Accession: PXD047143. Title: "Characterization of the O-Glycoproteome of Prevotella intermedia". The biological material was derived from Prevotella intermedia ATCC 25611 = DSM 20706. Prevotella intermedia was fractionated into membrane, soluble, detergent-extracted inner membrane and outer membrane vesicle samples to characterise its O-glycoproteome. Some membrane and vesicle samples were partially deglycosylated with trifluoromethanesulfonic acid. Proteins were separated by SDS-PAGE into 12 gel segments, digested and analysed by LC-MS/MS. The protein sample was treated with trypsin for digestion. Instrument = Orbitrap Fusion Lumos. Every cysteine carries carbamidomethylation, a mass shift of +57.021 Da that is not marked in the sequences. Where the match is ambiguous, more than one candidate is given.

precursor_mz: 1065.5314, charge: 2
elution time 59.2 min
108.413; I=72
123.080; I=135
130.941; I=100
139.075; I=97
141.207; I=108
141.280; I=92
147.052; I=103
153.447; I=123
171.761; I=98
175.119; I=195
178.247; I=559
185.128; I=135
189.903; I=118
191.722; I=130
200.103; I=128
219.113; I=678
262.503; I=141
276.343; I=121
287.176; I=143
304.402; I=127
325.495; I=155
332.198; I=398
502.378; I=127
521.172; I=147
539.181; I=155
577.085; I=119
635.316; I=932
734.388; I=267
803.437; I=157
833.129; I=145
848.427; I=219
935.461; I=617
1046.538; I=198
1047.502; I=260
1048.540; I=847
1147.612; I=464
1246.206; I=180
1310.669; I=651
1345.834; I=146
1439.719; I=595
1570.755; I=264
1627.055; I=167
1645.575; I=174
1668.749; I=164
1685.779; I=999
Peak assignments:
y1+: 175.12
int AL: 185.13
b2+: 219.11
b3+: 332.20
int DMEY: 539.18
y5+: 635.32
y6+: 734.39
y7+: 848.43
y8+: 935.46
y9+: 1048.54
y10+: 1147.61
y11+: 1310.67
y12+: 1439.72
y13+: 1570.76
y14-NH3+: 1668.75
y14+: 1685.78
Sequences that fit:
* FALLDMEYVLSNVPAYER, probability 0.99
Modified residues: none
Theoretical neutral mass: 2129.0503 Da
Precursor error: -1.0 ppm
Matched intensity: 63%